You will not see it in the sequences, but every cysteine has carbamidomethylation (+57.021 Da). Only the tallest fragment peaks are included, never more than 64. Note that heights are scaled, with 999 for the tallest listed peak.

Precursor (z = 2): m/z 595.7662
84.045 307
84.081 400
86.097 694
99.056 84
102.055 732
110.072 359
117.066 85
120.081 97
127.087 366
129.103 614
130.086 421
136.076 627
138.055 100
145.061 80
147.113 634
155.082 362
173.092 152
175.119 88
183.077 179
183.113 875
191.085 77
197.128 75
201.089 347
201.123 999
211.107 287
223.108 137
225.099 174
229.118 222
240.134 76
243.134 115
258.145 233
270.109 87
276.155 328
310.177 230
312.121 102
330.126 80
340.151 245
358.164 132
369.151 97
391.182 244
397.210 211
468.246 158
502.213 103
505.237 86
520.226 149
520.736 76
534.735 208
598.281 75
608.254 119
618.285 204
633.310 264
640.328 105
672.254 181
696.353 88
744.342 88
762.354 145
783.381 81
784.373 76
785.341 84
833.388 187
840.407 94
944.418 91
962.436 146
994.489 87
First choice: EVEAELEDEK (high, 99%)
Molecular formula: C49H79N11O23 | Error: -14.4 ppm | Protein: Myosin-9 (MYH9, A0ABI7YXZ1) | Protein positions: 1614-1623 | Protein's organism: Felis catus | Neutral mass: 1189.518 Da | Order taken from the database: E1-V2
Fragment annotation: y1 147.11 | y2 276.16 | y3 391.18 | y4 520.23 | y5 633.31 | y6 762.35 | y7 833.39 | y8 962.44 | b2 229.12 | b3 358.16 | y1-H2O 129.10 | y1-NH3 130.09 | y2-H2O 258.15 | y4-H2O 502.21 | y6-H2O 744.34 | y8-H2O 944.42 | b2-H2O 211.11 | b3-H2O 340.15 | a1 102.06 | a2 201.12 | int EA-CO 173.09 | int EA-H2O 183.08 | int EA 201.09 | int EL 243.13 | immonium E-H2O 84.05 | immonium K-NH3 84.08 | immonium L/I 86.10

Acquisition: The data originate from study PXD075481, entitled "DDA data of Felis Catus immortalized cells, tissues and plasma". Sample from Felis catus. Sample conditions: material: brain tissue; health: healthy. Cleavage enzyme: trypsin. Precursors were fragmented using HCD; instrument: Q Exactive HF.